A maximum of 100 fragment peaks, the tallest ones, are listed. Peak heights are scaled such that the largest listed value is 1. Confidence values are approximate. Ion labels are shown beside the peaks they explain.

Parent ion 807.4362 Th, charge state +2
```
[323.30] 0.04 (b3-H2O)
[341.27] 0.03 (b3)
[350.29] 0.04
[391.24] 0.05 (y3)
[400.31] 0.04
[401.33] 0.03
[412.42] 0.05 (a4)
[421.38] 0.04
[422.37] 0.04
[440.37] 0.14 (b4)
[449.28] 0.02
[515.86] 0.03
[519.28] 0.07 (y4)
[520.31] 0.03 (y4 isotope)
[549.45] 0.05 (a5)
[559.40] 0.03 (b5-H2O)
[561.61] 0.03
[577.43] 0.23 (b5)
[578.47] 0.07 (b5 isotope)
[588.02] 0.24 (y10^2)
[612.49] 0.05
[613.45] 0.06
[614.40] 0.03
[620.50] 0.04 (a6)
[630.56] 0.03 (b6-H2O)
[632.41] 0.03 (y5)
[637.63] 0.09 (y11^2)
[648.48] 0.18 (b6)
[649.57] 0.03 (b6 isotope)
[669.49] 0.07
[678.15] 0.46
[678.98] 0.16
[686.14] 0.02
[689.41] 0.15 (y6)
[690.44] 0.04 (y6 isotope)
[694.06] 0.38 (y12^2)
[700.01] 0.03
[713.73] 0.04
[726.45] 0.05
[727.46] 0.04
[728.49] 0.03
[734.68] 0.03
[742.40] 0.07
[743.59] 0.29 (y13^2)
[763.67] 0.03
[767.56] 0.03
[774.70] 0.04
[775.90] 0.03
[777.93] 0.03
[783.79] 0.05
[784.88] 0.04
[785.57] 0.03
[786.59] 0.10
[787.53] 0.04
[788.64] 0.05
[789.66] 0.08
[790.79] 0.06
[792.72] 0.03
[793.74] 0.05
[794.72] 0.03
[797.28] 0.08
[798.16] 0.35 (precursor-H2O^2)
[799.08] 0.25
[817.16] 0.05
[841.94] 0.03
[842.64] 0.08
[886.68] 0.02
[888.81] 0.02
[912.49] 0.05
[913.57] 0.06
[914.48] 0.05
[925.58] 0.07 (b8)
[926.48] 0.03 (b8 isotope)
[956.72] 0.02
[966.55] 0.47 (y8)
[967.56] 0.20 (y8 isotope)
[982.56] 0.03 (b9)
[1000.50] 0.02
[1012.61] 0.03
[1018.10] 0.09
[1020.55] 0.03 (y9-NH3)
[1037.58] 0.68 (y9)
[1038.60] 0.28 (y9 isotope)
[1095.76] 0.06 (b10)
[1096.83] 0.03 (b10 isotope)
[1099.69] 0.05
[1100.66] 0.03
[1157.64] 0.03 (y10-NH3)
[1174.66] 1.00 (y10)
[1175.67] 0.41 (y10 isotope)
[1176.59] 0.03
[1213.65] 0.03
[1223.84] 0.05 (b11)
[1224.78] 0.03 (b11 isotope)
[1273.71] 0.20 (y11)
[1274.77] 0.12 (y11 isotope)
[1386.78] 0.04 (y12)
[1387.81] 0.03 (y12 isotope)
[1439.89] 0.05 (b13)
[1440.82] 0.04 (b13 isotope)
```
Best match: KVLVHAYNGIQSER
Estimated probability: 0.99
Mods: none
Chemical formula: C71H116N22O21
Calculated monoisotopic mass: 1612.8685 Da
Share of listed intensity explained: 68%
Bonds covered: 11 of 13
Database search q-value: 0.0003
Precursor neutral mass: 1612.858 Da
Order taken from the database: Y7-N8, S12-E13

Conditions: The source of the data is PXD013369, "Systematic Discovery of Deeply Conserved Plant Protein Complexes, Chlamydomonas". This one is from Chlamydomonas reinhardtii. Recorded for this sample: run type: fraction series; strain: UTEX 2337 (cell wall-less); material: whole cells; extract: nuclear extract (CelLytic PN kit); method: size exclusion fractionation (BioSep-SEC-s4000), Orbitrap Fusion; fraction: 34. Proteolysis was carried out with trypsin. Fragment masses are of low resolution, good to about 0.5 m/z.